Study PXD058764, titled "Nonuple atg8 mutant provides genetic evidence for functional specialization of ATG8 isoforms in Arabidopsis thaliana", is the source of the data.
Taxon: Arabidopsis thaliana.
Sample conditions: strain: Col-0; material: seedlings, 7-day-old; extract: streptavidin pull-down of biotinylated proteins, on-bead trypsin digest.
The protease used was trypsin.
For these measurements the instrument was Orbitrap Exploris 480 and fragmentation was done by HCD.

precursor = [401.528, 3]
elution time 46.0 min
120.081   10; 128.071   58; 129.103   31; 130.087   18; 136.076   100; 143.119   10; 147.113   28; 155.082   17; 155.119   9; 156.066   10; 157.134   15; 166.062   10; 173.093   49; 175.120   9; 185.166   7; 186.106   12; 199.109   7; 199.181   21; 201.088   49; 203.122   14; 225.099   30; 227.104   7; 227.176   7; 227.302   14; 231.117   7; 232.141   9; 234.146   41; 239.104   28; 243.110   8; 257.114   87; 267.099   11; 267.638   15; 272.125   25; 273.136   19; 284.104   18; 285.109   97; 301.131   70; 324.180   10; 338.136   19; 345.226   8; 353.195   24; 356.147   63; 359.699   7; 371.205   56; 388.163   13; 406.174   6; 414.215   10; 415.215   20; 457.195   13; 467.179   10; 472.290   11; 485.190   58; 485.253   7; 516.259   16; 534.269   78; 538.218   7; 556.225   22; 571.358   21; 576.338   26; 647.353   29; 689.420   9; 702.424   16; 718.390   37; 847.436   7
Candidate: [Delta:H(2)C(2)]-EEAEALYHSK, 90%
Modified residues: an acetaldehyde adduct on the N-terminus
Calculated monoisotopic mass: 1201.5615 Da
Matched intensity: 79%
Cleavages seen: 9 of 9
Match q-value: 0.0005
Species: Homo sapiens
Fragment ions:
120.081   10 = ?; 128.071   58 = a1; 129.103   31 = y1-H2O; 130.087   18 = y1-NH3; 136.076   100 = immonium Y; 143.119   10 = ?; 147.113   28 = y1; 155.082   17 = ?; 155.119   9 = ?; 156.066   10 = b1; 157.134   15 = ?; 166.062   10 = ?; 173.093   49 = internal EA-CO; 175.120   9 = ?; 185.166   7 = ?; 186.106   12 = y3++; 199.109   7 = ?; 199.181   21 = ?; 201.088   49 = internal EA; 203.122   14 = ?; 225.099   30 = internal HS; 227.104   7 = ?; 227.176   7 = ?; 227.302   14 = ?; 231.117   7 = ?; 232.141   9 = ?; 234.146   41 = y2; 239.104   28 = ?; 243.110   8 = ?; 257.114   87 = a2; 267.099   11 = b2-H2O; 267.638   15 = y4++; 272.125   25 = internal AEA; 273.136   19 = internal YH-CO; 284.104   18 = ?; 285.109   97 = b2; 301.131   70 = internal YH; 324.180   10 = y5++; 338.136   19 = b3-H2O; 345.226   8 = ?; 353.195   24 = y3-H2O; 356.147   63 = b3; 359.699   7 = y6++; 371.205   56 = y3; 388.163   13 = internal YHS; 406.174   6 = ?; 414.215   10 = internal LYH; 415.215   20 = y7-H2O++; 457.195   13 = a4; 467.179   10 = b4-H2O; 472.290   11 = ?; 485.190   58 = b4; 485.253   7 = internal ALYH; 516.259   16 = y4-H2O; 534.269   78 = y4; 538.218   7 = b5-H2O; 556.225   22 = b5; 571.358   21 = ?; 576.338   26 = ?; 647.353   29 = y5; 689.420   9 = ?; 702.424   16 = ?; 718.390   37 = y6; 847.436   7 = y7